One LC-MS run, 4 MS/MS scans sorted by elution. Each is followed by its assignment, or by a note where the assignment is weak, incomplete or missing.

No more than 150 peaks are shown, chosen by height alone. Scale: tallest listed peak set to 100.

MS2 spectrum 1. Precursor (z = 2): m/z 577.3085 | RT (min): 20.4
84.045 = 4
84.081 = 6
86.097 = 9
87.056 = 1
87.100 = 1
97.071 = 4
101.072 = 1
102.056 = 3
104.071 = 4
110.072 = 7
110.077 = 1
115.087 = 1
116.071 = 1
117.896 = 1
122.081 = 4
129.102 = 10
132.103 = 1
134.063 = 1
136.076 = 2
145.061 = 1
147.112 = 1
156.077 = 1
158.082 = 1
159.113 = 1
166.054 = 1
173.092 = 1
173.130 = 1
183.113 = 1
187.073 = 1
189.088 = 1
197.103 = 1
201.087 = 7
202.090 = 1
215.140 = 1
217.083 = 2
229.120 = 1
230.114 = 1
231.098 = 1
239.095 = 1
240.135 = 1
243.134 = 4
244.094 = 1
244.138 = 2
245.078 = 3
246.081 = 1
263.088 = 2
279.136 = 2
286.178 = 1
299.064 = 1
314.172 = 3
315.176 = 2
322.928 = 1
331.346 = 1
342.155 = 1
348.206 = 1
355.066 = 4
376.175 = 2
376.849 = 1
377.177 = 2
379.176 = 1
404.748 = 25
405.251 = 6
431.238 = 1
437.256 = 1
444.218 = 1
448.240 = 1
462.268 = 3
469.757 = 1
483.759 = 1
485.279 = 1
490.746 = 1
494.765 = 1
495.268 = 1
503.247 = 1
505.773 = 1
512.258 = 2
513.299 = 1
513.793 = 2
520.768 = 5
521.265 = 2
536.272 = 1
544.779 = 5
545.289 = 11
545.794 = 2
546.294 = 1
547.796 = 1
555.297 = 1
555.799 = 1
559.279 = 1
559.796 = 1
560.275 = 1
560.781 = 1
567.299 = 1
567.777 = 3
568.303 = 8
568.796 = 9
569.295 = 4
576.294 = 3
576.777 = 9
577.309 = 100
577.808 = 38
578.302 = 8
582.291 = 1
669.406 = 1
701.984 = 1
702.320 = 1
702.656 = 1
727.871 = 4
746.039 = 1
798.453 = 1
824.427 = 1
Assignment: not identified

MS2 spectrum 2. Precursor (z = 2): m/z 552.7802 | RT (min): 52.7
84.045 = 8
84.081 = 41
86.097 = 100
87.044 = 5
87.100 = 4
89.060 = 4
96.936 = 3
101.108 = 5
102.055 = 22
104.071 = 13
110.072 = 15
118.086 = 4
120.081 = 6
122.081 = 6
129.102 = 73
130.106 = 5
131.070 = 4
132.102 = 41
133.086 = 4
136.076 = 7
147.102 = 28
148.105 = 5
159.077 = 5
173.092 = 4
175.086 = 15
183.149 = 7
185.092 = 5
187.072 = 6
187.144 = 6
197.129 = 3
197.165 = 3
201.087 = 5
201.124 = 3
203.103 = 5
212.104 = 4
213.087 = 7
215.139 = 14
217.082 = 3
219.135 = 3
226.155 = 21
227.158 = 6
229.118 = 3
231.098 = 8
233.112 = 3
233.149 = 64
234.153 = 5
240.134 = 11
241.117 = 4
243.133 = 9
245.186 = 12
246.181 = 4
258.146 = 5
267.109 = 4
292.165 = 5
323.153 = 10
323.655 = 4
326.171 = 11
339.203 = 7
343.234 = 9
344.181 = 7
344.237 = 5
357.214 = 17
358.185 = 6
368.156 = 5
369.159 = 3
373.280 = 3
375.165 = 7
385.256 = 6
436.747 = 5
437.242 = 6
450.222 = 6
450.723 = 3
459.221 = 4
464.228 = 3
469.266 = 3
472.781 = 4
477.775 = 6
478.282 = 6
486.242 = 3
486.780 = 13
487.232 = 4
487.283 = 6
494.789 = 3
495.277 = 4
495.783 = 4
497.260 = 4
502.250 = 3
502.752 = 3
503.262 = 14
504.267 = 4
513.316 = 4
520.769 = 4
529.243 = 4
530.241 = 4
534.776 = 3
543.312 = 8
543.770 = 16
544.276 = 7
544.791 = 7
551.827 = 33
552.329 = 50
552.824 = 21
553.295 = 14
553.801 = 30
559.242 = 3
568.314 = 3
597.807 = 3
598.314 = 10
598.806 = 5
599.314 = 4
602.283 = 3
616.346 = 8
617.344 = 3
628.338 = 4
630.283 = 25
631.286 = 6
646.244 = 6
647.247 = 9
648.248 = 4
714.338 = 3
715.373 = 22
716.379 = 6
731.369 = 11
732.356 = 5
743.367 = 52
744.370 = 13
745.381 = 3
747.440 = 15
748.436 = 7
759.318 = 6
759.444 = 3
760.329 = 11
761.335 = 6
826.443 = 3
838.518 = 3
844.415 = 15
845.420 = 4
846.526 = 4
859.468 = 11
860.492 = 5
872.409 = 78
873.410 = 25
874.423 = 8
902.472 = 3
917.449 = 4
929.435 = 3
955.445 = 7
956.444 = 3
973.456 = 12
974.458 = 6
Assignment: AERDSALETL - high
Modifications: none | Molecular formula: C45H77N13O19 | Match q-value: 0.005 | Protein's organism: Homo sapiens
Assignments: 86.097 -> imm(L/I), 872.409 -> b_8, 233.149 -> y_2, 743.367 -> b_7, 132.102 -> y_1, 630.283 -> b_6, 873.410 -> b_8 13C, 102.055 -> imm(E), 715.373 -> a_7, 543.770 -> prec-18(2+), 844.415 -> a_8, 215.139 -> y_2-18, 744.370 -> b_7 13C, 973.456 -> b_9, 84.045 -> imm(E-18), 544.276 -> prec-18(2+) 13C, 955.445 -> b_9-18, 344.181 -> y_3-18, 716.379 -> a_7 13C, 631.286 -> b_6 13C, 974.458 -> b_9 13C, 234.153 -> y_2 13C, 201.087 -> b_2, 487.232 -> b_9(2+), 845.420 -> a_8 13C, 173.092 -> a_2, 87.100 -> imm(L/I) 13C, 559.242 -> b_5, 956.444 -> b_9-18 13C

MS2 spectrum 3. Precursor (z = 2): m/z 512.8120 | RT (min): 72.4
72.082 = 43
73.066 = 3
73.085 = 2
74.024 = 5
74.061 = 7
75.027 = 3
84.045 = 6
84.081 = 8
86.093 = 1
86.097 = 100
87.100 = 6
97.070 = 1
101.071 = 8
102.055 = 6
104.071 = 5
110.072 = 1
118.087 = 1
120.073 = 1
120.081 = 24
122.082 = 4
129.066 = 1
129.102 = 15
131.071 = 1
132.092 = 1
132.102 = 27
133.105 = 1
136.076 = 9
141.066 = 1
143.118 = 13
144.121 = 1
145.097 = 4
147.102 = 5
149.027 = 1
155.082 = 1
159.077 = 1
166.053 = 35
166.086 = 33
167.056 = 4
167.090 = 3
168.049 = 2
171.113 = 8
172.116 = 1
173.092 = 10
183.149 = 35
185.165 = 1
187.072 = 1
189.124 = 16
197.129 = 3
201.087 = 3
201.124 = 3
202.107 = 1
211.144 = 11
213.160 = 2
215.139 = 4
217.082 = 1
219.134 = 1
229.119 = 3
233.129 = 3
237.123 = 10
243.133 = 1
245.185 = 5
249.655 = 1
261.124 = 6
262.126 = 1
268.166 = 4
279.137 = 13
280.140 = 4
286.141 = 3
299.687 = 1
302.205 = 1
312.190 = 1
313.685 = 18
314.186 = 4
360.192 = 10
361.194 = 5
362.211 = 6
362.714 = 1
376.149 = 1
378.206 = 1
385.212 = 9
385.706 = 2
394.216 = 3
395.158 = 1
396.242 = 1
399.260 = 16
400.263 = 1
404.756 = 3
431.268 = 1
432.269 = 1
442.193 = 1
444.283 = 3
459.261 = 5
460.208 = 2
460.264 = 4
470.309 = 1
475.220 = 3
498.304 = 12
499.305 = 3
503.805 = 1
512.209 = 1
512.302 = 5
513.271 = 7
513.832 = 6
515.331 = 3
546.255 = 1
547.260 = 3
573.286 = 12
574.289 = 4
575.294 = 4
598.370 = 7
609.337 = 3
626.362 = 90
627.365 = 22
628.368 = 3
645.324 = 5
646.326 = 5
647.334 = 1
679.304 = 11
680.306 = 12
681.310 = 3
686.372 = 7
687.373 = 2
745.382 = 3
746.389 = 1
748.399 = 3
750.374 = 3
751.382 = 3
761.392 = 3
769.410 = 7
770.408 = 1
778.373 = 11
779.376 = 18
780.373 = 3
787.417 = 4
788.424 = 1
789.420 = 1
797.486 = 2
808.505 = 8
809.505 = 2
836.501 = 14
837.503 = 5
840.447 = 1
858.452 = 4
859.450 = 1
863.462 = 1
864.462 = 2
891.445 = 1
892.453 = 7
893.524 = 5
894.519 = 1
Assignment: REVLQPIGL - high
Modifications: none | Molecular formula: C46H81N13O13 | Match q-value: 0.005 | Protein's organism: Homo sapiens
Assignments: 86.097 -> imm(L/I), 626.362 -> b_5, 72.082 -> imm(V), 183.149 -> int PI-28, 132.102 -> y_1, 627.365 -> b_5 13C, 313.685 -> b_5(2+), 189.124 -> y_2, 399.260 -> y_4, 836.501 -> b_7, 498.304 -> b_4, 211.144 -> int PI, 171.113 -> y_2-18, 101.071 -> imm(Q), 808.505 -> a_7, 598.370 -> a_5, 87.100 -> imm(L/I) 13C, 84.045 -> imm(E-18), 362.211 -> b_6(2+), 102.055 -> imm(E), 893.524 -> b_8, 837.503 -> b_7 13C, 268.166 -> int PIG, 314.186 -> b_5(2+) 13C, 628.368 -> b_5 13C2, 201.124 -> int EV-28, 229.119 -> int EV, 499.305 -> b_4 13C, 609.337 -> b_5-17, 809.505 -> a_7 13C, 213.160 -> int VL, 73.085 -> imm(V) 13C, 185.165 -> int VL-28, 400.263 -> y_4 13C, 249.655 -> b_4(2+), 362.714 -> b_6(2+) 13C, 133.105 -> y_1 13C, 172.116 -> y_2-18 13C, 470.309 -> a_4, 302.205 -> y_3, 503.805 -> prec-18(2+)

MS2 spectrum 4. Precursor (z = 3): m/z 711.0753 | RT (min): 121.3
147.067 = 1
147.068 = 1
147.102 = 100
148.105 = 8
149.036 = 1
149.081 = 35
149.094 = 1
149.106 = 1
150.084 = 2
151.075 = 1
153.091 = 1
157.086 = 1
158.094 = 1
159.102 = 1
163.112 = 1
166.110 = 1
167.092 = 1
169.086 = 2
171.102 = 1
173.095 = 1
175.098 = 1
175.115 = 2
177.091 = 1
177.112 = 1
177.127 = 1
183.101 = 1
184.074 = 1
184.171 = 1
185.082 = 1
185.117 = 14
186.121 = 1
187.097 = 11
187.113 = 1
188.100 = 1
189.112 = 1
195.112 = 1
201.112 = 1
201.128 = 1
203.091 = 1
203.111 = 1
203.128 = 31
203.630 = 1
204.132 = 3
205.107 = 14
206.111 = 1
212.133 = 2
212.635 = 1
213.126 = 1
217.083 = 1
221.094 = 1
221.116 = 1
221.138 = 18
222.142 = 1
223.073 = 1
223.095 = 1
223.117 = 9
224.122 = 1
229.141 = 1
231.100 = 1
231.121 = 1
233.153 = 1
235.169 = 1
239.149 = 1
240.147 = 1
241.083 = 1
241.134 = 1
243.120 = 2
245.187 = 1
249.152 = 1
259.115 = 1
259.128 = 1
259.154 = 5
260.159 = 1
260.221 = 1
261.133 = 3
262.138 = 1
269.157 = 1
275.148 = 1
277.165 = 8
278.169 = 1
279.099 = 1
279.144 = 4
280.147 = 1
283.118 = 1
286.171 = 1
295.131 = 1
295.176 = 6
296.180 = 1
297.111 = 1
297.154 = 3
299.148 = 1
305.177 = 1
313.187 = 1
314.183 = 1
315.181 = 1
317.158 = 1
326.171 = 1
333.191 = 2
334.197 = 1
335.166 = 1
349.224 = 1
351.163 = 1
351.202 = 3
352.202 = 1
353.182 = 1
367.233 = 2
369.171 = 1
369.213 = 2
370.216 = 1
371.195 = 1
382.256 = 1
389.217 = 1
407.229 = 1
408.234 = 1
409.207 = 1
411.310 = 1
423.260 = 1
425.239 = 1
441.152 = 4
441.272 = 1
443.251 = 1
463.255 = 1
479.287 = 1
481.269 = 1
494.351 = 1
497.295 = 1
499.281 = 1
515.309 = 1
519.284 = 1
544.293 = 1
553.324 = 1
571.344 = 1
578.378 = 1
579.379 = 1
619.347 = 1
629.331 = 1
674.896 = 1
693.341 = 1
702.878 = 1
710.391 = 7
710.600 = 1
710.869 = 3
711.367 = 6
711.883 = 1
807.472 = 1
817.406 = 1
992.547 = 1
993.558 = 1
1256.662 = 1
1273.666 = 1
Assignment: unknown

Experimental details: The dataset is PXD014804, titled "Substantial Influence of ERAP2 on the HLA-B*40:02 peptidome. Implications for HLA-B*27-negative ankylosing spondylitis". Derived from Homo sapiens. Experimental condition: strain: HMy2.C1R transfected with HLA-B*40:02; material: B lymphoblastoid cells; extract: HLA class I-bound peptides (W6/32 immunoaffinity, acid elution). Protease: none. Mass spectrometer Q Exactive, fragmentation HCD.